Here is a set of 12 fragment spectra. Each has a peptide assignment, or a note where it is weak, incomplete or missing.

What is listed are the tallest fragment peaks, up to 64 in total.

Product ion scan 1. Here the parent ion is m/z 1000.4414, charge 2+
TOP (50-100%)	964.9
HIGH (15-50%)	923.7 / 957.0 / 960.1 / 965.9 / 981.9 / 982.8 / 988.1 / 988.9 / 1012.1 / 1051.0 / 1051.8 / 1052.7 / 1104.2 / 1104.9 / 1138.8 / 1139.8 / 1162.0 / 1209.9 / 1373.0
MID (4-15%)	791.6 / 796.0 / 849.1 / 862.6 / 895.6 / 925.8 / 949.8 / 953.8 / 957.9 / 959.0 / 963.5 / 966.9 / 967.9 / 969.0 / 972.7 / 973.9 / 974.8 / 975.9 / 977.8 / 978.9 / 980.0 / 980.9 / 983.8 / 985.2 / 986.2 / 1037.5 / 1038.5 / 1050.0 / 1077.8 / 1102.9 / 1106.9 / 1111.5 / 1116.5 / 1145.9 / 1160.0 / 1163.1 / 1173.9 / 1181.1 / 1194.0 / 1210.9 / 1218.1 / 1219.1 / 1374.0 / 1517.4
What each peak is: {"y7": 923.7, "y9 +GA": 1051.8, "y10 +S": 1138.8, "y11 +A": 1209.9, "y12 +Y": 1373.0, "b6": 791.6, "b7 +A": 862.6, "y9 M+1": 1052.7, "y10 M+1": 1139.8, "y11 M+1": 1210.9, "y12 M+1": 1374.0}
Proposed peptide: MAFDYYASGAEDQW[Trp->Kynurenin]TLK
Probability correct: 25%
Other candidates: something else 75%
Observed mass: 1998.868 Da

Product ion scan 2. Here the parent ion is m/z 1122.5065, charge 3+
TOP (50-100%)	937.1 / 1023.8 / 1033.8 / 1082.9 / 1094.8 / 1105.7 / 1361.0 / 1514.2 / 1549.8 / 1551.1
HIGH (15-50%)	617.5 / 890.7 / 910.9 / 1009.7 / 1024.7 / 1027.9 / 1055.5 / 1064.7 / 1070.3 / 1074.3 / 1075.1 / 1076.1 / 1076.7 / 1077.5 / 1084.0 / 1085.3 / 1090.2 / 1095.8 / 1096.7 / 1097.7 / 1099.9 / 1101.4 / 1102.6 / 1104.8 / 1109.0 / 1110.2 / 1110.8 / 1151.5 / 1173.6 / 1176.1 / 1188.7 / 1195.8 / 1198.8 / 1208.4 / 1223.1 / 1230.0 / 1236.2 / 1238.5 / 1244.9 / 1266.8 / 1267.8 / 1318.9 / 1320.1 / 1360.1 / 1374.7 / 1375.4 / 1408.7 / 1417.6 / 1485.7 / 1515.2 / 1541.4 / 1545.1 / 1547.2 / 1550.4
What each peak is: {"y9": 1064.7, "y18²⁺": 937.1, "y20²⁺ +YE": 1082.9, "y23²⁺ +SSH": 1238.5, "y25²⁺ +WG": 1360.1, "y26²⁺ +N": 1417.6, "y27²⁺ +H": 1485.7, "y28²⁺ +G": 1514.2, "y29³⁺ +A": 1033.8, "y30³⁺ +E": 1076.7, "b19²⁺": 1023.8, "b23-H2O²⁺": 1198.8, "y29²⁺ or b14": 1549.8}
Proposed peptide: HEAGHNWGSSHYEGGGRPEGPTIMSDN[Deamidated]QLSR selected as M+1
Probability correct: 25%
Other candidates: HEAGHN[Deamidated]WGSSHYEGGGRPEGPTIMSDNQLSR selected as M+1 20%; HEAGHNWGSSHYEGGGRPEGPTIMSDNQ[Deamidated]LSR selected as M+1 5%; something else 50%
Observed mass: 3364.498 Da (M+1 peak)

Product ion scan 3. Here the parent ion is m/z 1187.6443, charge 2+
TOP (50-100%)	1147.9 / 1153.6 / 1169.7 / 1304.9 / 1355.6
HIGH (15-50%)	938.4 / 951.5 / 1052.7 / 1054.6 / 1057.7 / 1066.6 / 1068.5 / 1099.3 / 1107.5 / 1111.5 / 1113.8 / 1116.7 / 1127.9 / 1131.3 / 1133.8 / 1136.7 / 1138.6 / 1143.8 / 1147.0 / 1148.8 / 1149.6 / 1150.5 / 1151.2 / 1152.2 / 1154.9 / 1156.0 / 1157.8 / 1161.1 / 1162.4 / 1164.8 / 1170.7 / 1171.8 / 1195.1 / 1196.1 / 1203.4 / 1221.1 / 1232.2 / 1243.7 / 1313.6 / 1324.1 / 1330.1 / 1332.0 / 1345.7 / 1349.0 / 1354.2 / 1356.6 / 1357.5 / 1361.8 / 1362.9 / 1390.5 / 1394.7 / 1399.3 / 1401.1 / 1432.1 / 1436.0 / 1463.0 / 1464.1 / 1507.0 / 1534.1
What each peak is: {"y10": 1147.0, "y12 +GT": 1304.9, "y13 +G": 1361.8, "y14 +T": 1463.0, "y15 +A": 1534.1, "y18²⁺ +PML": 938.4, "y13 M+1": 1362.9, "y14 M+1": 1464.1}
Proposed peptide: VLVADPMLATGGTM[Oxidation]IAAIEELIK selected as M+2
Probability correct: 35%
Other candidates: something else 65%
Observed mass: 2373.274 Da (M+2 peak)

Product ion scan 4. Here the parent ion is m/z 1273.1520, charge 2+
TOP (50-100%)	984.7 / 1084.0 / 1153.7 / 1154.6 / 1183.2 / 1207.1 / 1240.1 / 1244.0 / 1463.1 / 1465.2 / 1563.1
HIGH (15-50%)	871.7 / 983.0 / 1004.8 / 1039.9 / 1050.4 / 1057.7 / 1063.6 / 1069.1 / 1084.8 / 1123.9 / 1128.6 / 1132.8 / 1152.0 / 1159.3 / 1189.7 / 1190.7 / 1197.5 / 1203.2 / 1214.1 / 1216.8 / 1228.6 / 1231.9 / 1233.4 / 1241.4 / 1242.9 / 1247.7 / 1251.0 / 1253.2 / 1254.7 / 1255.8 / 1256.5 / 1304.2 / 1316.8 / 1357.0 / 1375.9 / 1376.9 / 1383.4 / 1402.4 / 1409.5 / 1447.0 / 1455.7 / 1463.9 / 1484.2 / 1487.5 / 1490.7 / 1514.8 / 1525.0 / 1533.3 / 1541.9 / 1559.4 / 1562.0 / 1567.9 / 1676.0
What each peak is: {"y9": 1132.8, "y10 +G": 1189.7, "y12 +DA": 1375.9, "y13 +S": 1463.1, "y14 +V": 1562.0, "y21²⁺": 1159.3, "b8": 871.7, "b9 +I": 984.7, "b10 +V": 1084.0, "b13 +SDA": 1357.0, "b15-H2O": 1525.0, "b10 M+1": 1084.8, "y10 M+1": 1190.7, "y12 M+1": 1376.9, "y13 M+1": 1463.9}
Proposed peptide: DIVEMVALIVSDAGEW[Dioxidation]LNGQVVR
Probability correct: 30%
Other candidates: something else 70%
Observed mass: 2544.289 Da

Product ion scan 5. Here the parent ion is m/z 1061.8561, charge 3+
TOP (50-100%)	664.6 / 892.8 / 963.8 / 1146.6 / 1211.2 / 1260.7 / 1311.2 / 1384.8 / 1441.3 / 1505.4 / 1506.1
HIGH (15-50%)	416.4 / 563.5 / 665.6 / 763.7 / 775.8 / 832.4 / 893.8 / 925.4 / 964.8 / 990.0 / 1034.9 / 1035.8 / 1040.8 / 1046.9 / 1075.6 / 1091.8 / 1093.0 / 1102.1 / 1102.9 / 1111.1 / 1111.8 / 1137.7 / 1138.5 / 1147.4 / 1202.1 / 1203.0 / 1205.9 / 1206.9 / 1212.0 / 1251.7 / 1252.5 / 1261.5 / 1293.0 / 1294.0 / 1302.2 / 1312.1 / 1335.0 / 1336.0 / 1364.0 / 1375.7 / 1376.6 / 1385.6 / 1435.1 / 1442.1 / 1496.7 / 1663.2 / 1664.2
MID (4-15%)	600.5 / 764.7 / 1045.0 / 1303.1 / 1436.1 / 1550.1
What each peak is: {"y3 +IQR": 416.4, "y4 +M[Oxidation]": 563.5, "y5 +T": 664.6, "y6 +V": 763.7, "y7 +E": 892.8, "y8 +A": 963.8, "y9 +A": 1034.9, "y10 +G": 1091.8, "y11 +N": 1205.9, "y12 +E": 1335.0, "b22²⁺": 1111.1, "b23²⁺ +A": 1146.6, "b24²⁺ +E": 1211.2, "b25²⁺ +V": 1260.7, "b26²⁺ +T": 1311.2, "b27²⁺ +M[Oxidation]": 1384.8, "b28²⁺ +I": 1441.3, "b29²⁺ +Q": 1505.4, "y5 M+1": 665.6, "y6 M+1": 764.7, "y7 M+1": 893.8, "y8 M+1": 964.8, "y9 M+1": 1035.8, "y10 M+1": 1093.0, "y11 M+1": 1206.9, "y12 M+1": 1336.0}
Proposed peptide: AVILGSN[Deamidated]NSAHDIAADLWENGAAEVTM[Oxidation]IQR
Probability correct: 30%
Other candidates: AVILGSNN[Deamidated]SAHDIAADLWENGAAEVTM[Oxidation]IQR 25%; something else 45%
Observed mass: 3182.546 Da

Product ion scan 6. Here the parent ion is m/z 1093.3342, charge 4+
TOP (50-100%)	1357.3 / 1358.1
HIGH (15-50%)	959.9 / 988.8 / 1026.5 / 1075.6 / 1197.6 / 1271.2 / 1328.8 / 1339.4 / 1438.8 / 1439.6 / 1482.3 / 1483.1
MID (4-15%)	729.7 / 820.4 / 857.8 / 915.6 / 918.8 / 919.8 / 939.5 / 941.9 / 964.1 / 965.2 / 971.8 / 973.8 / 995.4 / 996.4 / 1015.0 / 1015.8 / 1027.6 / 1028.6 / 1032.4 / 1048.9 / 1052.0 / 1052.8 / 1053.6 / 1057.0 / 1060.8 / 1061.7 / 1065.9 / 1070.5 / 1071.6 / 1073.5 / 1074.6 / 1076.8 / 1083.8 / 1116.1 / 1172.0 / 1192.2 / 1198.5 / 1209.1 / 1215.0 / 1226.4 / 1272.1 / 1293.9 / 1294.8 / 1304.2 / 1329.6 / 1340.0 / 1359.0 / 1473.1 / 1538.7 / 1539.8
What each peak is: {"y20²⁺": 995.4, "y21²⁺ +L": 1052.0, "y22²⁺ +Q[Deamidated]": 1116.1, "y23²⁺ +Y": 1197.6, "y24²⁺ +F": 1271.2, "y25²⁺ +D": 1328.8, "y26²⁺ +G": 1357.3, "y27²⁺ +Y": 1438.8, "y28²⁺ +S": 1482.3, "y29²⁺ +L": 1538.7, "y29³⁺": 1026.5, "y37³⁺": 1339.4, "b9": 1083.8, "b11 +PI": 1293.9, "b17²⁺ or y28³⁺": 988.8, "y34³⁺ or b21²⁺": 1226.4}
Proposed peptide: LLQPIKDQFPILSYGDFYQ[Deamidated]LAGVVAVEVTGGPEIPFHPGR selected as M+1
Probability correct: 65%
Other candidates: LLQPIKDQFPILSYGDFYQLAGVVAVEVTGGPEIPFHPGR selected as M+2 10%; something else 25%
Observed mass: 4369.308 Da (M+1 peak)

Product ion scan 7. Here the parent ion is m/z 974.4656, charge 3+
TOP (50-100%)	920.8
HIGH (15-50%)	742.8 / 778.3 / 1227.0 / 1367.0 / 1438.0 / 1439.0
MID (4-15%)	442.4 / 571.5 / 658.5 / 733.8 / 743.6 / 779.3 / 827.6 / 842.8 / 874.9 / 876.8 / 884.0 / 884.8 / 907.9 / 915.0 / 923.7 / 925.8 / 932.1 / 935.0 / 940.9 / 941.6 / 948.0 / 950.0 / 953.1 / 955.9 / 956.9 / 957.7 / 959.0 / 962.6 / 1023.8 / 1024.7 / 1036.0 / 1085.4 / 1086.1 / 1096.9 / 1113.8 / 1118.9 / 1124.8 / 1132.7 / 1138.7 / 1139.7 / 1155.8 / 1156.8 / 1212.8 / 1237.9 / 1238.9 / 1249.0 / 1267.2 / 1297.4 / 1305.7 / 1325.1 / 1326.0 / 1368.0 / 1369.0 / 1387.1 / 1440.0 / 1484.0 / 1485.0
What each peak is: none
Proposed peptide: unidentified
Observed mass: 2920.375 Da

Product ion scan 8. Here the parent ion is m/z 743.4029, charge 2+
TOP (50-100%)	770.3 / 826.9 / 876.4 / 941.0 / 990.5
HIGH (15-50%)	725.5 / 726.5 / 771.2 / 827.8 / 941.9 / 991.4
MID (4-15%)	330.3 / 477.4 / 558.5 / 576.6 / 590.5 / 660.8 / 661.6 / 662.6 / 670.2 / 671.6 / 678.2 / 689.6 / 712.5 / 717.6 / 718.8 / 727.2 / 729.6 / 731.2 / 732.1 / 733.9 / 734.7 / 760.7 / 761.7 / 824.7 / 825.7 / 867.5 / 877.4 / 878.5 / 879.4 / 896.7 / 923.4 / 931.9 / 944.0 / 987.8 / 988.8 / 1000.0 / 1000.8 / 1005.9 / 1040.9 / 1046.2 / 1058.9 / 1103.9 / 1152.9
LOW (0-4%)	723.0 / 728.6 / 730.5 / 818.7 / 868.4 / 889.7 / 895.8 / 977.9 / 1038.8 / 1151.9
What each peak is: none
Proposed peptide: not identified
Observed mass: 1484.791 Da

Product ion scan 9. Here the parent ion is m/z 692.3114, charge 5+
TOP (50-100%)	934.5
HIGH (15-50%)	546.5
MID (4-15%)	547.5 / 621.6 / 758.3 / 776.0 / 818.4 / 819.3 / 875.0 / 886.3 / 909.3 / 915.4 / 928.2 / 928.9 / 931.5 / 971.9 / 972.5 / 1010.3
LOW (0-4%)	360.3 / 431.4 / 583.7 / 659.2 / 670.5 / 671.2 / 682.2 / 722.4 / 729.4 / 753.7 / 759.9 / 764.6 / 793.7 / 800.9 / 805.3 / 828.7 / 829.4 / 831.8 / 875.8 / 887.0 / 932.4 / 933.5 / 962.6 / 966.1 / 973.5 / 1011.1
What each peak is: {"y3 +ANR": 360.3, "y4 +A": 431.4, "y5 +D": 546.5, "b26³⁺": 971.9, "b25-H2O³⁺ or b25-NH3³⁺": 928.2, "y5 M+1": 547.5}
Proposed peptide: GALYFSGEHTHEHYN[Deamidated]GYVHGAYYSGIDAANR
Probability correct: 45%
Other candidates: something else 55%
Observed mass: 3456.521 Da

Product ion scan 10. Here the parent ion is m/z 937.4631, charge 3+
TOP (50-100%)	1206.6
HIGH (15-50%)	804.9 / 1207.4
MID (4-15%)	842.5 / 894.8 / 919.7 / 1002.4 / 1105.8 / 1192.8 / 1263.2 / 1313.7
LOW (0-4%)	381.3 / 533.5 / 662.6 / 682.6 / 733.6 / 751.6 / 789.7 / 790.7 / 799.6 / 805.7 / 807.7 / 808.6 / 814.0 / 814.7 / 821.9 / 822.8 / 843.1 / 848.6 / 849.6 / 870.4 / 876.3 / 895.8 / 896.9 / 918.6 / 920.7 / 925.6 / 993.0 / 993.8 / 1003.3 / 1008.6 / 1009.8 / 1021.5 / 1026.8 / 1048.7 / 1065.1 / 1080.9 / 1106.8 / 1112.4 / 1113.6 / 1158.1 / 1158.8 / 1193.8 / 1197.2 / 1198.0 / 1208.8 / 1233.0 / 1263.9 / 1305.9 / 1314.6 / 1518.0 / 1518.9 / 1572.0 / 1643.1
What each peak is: none
Proposed peptide: none found
Observed mass: 2809.367 Da

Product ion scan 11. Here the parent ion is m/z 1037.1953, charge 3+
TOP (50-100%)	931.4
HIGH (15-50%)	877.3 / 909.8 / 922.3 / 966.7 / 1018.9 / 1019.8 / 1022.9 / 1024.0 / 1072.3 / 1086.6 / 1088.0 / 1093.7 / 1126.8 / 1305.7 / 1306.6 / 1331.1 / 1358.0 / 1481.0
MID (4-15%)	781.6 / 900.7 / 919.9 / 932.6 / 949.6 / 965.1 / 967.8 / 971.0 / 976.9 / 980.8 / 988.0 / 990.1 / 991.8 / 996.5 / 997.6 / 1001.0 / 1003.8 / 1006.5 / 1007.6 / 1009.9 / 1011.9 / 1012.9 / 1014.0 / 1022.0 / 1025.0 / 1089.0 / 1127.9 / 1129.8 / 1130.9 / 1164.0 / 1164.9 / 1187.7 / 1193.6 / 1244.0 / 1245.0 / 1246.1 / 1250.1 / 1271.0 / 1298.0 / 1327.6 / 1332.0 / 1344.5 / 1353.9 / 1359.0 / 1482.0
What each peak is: {"y7": 781.6, "y8 +Q": 909.8, "y9 +G": 966.7, "y10 +Y": 1129.8, "y11 +N": 1244.0, "y19²⁺": 976.9, "b12": 1271.0, "b13 +S": 1358.0, "b21²⁺": 1072.3, "b23²⁺ +GQ": 1164.9, "b24²⁺ +G": 1193.6, "b25²⁺ +L": 1250.1, "y9 M+1": 967.8, "y10 M+1": 1130.9, "y11 M+1": 1245.0, "b13 M+1": 1359.0}
Proposed peptide: SGELLPFGNLELSPAAGVLNYGQGLFEGMK selected as M+1
Probability correct: 25%
Other candidates: SGELLPFGNLELSPAAGVLN[Deamidated]YGQGLFEGMK 25%; SGELLPFGN[Deamidated]LELSPAAGVLNYGQGLFEGMK 20%; something else 30%
Observed mass: 3108.564 Da (M+1 peak)

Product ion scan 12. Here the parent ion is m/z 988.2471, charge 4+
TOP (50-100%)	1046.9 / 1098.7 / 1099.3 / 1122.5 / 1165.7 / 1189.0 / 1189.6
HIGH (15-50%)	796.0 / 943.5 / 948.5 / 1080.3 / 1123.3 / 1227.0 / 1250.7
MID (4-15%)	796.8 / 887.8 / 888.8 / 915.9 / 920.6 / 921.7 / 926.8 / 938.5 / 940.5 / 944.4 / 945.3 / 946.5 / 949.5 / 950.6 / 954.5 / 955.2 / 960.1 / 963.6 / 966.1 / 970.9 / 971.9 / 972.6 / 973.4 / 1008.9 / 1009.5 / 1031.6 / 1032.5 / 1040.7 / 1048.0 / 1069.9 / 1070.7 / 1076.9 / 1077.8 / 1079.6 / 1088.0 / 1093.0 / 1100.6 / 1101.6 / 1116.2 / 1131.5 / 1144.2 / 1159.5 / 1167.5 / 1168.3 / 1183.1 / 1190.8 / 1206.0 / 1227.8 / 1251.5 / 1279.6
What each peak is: none
Proposed peptide: no confident match
Observed mass: 3948.959 Da

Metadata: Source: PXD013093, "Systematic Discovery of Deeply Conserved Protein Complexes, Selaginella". The sample was sourced from Selaginella moellendorffii. Proteolysis: trypsin. Note that the instrument was Orbitrap Fusion Lumos. MS2 resolution: low (0.5 m/z tolerance).